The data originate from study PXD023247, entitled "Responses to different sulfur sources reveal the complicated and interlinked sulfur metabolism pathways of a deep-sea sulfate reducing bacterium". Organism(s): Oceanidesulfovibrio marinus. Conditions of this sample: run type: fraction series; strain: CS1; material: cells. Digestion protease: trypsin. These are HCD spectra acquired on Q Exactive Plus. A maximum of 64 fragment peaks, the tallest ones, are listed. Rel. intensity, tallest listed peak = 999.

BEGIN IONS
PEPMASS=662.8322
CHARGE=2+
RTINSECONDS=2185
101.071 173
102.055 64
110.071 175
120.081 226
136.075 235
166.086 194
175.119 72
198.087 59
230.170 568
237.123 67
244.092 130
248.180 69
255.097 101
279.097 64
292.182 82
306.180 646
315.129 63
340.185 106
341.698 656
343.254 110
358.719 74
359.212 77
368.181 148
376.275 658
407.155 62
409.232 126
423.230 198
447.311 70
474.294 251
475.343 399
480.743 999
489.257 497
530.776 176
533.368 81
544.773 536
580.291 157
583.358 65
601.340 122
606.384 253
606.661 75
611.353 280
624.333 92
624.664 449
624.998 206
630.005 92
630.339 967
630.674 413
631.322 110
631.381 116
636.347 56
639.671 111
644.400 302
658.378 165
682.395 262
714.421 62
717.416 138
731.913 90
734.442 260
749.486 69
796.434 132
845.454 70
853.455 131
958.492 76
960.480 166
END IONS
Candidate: [TMT6plex]-LMHAYDQAF (confident)
Elemental formula: C58[13C]4H90N13[15N]O16S | Calculated monoisotopic mass: 1323.6484 Da | Mass error: +1.1 ppm | Cleavages seen: 8 of 8 | Protein: Glutamate 5-kinase (proB, A0A6P1ZGX7) | Protein positions: 98-106 | Species: Oceanidesulfovibrio marinus | Residues the ladder does not order: none
What each peak is: imm. Q 101.071; imm. H 110.071; imm. F 120.081; imm. Y 136.075; y1 166.086; tag ion 230.170; y2 237.123; internal-DQA 315.129; b4^2 341.698; b1 343.254; internal-YDQ 407.155; b5^2 423.230; b2 474.294; b6^2 480.743; b7^2 544.773; b8^2 580.291; a3 583.358; b3 611.353; b4 682.395; b5 845.454; b6 960.480